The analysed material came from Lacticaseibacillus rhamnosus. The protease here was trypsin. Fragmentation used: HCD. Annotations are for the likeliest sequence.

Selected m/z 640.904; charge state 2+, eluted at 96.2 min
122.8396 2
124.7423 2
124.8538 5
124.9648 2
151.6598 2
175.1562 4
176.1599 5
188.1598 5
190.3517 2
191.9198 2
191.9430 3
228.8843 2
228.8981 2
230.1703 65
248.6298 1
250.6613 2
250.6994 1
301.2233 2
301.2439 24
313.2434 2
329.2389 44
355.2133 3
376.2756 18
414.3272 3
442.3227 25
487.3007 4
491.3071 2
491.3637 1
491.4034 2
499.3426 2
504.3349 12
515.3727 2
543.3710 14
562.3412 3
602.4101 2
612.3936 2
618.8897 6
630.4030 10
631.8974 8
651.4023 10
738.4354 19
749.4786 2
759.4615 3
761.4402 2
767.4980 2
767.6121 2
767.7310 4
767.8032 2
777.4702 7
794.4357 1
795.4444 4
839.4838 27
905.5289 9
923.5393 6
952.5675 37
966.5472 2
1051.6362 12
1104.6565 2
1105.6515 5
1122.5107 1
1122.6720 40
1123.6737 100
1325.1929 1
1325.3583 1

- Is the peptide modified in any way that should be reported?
  Yes, it bears a TMT 6/10/11-plex tag on the N-terminus and a TMT 6/10/11-plex tag on K7.

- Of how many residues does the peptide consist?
  Length: 7 residues.

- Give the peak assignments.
  230.1703	whole tag
301.2439	a1
329.2389	b1
376.2756	y1
414.3272	a2
442.3227	b2
504.3349	y2
515.3727	a3
543.3710	b3
602.4101	a4
612.3936	b4-H2O
630.4030	b4
631.8974	precursor-H2O++
651.4023	y3
738.4354	y4
749.4786	a5
759.4615	b5-H2O
777.4702	b5
839.4838	y5
905.5289	b6
952.5675	y6

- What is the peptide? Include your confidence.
  [+229.1629]-VLTSFQK[+229.1629] (0.99)

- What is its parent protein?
  Aluminum resistance protein (CYJ91_00980, A0AAP8LWK9), residues 40 to 46; the same sequence is also encoded elsewhere (other genes: 3).

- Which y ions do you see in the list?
  y1, y2, y3, y4, y5 and y6.

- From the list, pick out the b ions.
  b1, b2, b3, b4, b5 and b6.

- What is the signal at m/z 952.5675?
  That peak, m/z 952.5675, is y6: the last 6 residues (LTSFQK), charge 1+.